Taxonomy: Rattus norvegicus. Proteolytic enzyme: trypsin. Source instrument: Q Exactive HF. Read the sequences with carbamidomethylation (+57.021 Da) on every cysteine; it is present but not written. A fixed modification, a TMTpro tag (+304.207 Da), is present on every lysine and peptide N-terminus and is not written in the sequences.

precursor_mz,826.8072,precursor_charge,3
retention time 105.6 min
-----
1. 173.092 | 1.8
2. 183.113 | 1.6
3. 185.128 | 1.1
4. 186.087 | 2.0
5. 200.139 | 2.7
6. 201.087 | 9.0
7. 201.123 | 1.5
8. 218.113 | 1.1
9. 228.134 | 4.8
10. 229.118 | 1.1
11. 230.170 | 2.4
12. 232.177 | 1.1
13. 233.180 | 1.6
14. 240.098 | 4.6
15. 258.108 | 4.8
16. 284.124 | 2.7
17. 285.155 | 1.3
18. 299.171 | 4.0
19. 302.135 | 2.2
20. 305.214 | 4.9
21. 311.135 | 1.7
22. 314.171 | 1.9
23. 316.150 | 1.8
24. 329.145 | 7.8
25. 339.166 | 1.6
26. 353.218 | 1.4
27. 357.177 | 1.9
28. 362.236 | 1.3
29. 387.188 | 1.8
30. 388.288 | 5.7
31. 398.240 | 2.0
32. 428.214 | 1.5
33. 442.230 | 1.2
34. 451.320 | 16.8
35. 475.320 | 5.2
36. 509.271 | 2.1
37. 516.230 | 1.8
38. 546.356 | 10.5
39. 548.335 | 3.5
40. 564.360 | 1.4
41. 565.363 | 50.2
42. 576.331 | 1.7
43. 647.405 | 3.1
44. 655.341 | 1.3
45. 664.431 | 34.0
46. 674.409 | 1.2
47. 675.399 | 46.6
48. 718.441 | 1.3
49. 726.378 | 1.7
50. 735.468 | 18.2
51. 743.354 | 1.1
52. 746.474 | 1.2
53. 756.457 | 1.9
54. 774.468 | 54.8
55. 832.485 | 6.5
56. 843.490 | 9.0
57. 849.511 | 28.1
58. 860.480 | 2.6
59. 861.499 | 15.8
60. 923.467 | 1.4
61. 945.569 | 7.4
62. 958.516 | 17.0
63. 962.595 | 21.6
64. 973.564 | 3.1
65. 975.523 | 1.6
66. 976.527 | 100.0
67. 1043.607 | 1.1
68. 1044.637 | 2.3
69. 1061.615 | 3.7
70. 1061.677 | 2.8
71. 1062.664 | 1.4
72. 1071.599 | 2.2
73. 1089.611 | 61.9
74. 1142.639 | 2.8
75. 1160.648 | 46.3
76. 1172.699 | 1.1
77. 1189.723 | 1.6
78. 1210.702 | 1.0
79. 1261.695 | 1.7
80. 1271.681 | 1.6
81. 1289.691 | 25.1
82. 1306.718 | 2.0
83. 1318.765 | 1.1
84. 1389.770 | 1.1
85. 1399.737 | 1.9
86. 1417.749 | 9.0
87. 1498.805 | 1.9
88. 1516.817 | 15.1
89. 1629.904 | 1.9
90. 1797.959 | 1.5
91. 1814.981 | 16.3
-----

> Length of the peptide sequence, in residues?
It has 18 residues.

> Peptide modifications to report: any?
No reportable modification.

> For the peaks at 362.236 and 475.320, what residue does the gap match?
With a residue mass of 113.084, leucine or isoleucine (L/I) matches the gap of 113.084.

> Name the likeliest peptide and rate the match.
GLAEVSDIAEQVLNAVNK
Conf.: 0.99

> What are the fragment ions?
173.092 = int(AE-CO), 185.128 = int(LA), 186.087 = int(NA), 200.139 = int(QV-CO), 201.087 = int(AE), 201.123 = int(EV-CO), 228.134 = int(QV), 229.118 = int(EV), 240.098 = int(EQ-H2O), 258.108 = int(EQ), 284.124 = int(VSD-H2O), 285.155 = int(NAV), 299.171 = int(LNA), 302.135 = int(VSD), 305.214 = intact tag, 311.135 = int(AEQ-H2O), 314.171 = int(LAE), 316.150 = int(EVS), 329.145 = int(AEQ), 339.166 = int(EQV-H2O), 357.177 = int(EQV), 362.236 = b1, 387.188 = int(AEVS), 398.240 = int(VLNA), 428.214 = int(AEQV), 442.230 = int(IAEQ), 451.320 = y1, 475.320 = b2, 546.356 = b3, 548.335 = y2-NH3, 565.363 = y2, 647.405 = y3-NH3, 664.431 = y3, 675.399 = b4, 718.441 = y4-NH3, 735.468 = y4, 746.474 = a5, 756.457 = b5-H2O, 774.468 = b5, 832.485 = y5-NH3, 843.490 = b6-H2O, 849.511 = y5, 861.499 = b6, 945.569 = y6-NH3, 958.516 = b7-H2O, 962.595 = y6, 976.527 = b7, 1044.637 = y7-NH3, 1061.615 = a8, 1071.599 = b8-H2O, 1089.611 = b8, 1142.639 = b9-H2O, 1160.648 = b9, 1172.699 = y8-NH3, 1189.723 = y8, 1261.695 = a10, 1271.681 = b10-H2O, 1289.691 = b10, 1318.765 = y9, 1399.737 = b11-H2O, 1417.749 = b11, 1498.805 = b12-H2O, 1516.817 = b12, 1629.904 = b13, 1797.959 = b15-NH3, 1814.981 = b15

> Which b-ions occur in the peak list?
b1, b2, b3, b4, b5, b6, b7, b8, b9, b10, b11, b12, b13 and b15.

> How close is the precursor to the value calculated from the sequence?
m/z calculated: 826.8068. Resulting error: +0.5 ppm.

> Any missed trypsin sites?
None.

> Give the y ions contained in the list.
y1, y2, y3, y4, y5, y6, y8 and y9.